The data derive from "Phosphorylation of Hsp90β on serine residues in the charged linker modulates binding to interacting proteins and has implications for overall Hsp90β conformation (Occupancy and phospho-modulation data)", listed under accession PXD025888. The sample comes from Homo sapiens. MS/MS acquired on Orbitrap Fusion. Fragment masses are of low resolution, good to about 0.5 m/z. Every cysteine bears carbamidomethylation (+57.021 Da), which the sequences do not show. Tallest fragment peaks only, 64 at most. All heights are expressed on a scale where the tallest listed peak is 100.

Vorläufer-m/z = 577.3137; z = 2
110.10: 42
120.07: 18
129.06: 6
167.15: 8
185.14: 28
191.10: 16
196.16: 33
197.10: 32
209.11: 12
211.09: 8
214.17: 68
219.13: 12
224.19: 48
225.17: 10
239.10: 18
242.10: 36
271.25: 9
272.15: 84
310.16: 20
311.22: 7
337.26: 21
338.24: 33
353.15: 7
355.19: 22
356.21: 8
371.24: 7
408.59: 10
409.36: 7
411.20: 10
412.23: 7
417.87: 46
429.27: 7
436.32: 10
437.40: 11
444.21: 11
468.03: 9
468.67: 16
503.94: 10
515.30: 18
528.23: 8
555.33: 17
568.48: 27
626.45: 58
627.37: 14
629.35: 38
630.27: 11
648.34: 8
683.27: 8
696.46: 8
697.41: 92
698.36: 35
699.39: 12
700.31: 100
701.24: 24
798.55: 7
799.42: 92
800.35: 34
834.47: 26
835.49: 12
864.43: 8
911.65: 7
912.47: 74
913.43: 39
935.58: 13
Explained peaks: 185.14 is y1 +R[Label:13C(6)15N(4)], 272.15 is y2 +S, 444.21 is y4 +GD, 515.30 is y5 +A, 629.35 is y6 +N, 700.31 is y7 +A, 799.42 is y8 +V, 912.47 is y9 +I, 242.10 is b2 +QL, 355.19 is b3 +I, 167.15 is y1-H2O, 683.27 is y7-NH3, 224.19 is b2-H2O, 337.26 is b3-H2O, 338.24 is b3-NH3, 436.32 is b4-H2O, 437.40 is b4-NH3, 864.43 is b9-H2O, 214.17 is a2, 568.48 is precursor-H2O++, 356.21 is b3 M+1, 630.27 is y6 M+1, 701.24 is y7 M+1, 800.35 is y8 M+1, 913.43 is y9 M+1
Best hit: QLIVANAGDSR[Label:13C(6)15N(4)]
Estimated probability: 0.99
Next best: none
PTMs: a heavy SILAC label on R11
Monoisotopic mass: 1152.6127 Da
Precursor error: +0.2 ppm
Cleavages seen: 8 of 10
Source protein: Protein phosphatase 1G (PPM1G, O15355)
Residues: 340-350
Precursor neutral mass: 1152.613 Da
Order not fixed by the main ion series: Q1-L2, G8-D9